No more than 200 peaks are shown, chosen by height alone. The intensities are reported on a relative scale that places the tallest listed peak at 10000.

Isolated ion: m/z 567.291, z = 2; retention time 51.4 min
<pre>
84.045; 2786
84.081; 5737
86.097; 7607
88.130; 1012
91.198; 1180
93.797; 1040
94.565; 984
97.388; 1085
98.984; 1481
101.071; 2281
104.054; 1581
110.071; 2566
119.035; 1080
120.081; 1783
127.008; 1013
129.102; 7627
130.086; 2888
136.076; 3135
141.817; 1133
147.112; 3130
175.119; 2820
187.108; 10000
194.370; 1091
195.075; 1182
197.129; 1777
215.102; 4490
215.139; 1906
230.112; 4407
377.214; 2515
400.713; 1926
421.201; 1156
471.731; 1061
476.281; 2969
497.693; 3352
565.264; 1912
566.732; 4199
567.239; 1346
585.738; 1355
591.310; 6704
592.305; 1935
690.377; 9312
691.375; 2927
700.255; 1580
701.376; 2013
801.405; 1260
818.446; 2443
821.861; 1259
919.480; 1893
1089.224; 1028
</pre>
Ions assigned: [(187.108, "a2"), (690.377, "y6"), (591.310, "y5"), (215.102, "b2"), (476.281, "y4"), (691.375, "y6 13C"), (175.119, "y1"), (84.045, "Q-17 immonium"), (377.214, "y3"), (101.071, "Q immonium"), (400.713, "y7-18^2+"), (919.480, "y8"), (801.405, "y7-17")]
Candidate sequences:
1. DVTQVDVTTR (prob. 0.99)
PTMs: none
Calculated mass: 1132.5724 Da
Intensity explained: 39%
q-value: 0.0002
Organism: Bacillus atrophaeus
Observed mass: 1132.567 Da
Stretches of unproven order: D1-V2, T3-Q4

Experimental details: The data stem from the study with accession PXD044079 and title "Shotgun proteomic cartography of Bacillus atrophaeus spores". Species sampled: Bacillus atrophaeus ATCC 9372. Conditions of this sample: strain: ATCC 9372; material: spores; extract: SDS-PAGE single band, trypsin digest. The protein sample was treated with trypsin for digestion. Instrument for these spectra: Q Exactive HF.